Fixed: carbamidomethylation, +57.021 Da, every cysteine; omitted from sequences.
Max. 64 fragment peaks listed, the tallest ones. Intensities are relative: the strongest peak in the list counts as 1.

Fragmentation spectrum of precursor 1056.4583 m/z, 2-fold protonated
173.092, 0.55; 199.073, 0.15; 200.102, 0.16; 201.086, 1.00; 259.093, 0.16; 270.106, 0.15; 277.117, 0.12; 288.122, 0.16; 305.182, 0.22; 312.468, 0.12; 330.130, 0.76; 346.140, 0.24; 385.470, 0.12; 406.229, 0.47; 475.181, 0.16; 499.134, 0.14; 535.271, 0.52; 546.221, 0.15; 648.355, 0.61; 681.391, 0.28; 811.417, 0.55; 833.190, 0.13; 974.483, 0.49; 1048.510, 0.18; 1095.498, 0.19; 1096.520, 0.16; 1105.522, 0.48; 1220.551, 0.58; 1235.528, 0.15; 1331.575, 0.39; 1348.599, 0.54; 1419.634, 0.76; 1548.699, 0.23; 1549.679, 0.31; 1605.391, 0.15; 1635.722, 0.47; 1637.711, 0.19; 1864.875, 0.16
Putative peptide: AEEFSEAQDMYYLETSAK, probability 0.99
Modified residues: none
Formula: C92H134N20O35S
Calculated monoisotopic mass: 2110.9041 Da
Error: -1.0 ppm
Explained intensity: 75%
Bonds covered: 14 of 17
Protein: Ras-related protein Rab-30 (RAB30, Q15771)
Protein positions: 137-154
Species: Homo sapiens
Ion assignments:
y3: 305.182
y4: 406.229
y5: 535.271
y6: 648.355
y7: 811.417
y8: 974.483
y9: 1105.522
y10: 1220.551
y11: 1348.599
y12: 1419.634
y13: 1548.699
y14: 1635.722
b2: 201.086
b3: 330.130
y11-NH3: 1331.575
b5-H2O: 546.221
a2: 173.092
internal-AQ: 200.102
internal-EE: 259.093
internal-EF: 277.117

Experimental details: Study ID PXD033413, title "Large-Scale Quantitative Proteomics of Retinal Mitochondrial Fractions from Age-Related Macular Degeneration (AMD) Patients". Origin (species): Homo sapiens. Sample details: material: retinal pigment epithelium, organelle-enriched fraction; clinical group: early AMD (Minnesota Grading System stage 2). Enzyme: trypsin. Measured on Orbitrap Fusion Lumos.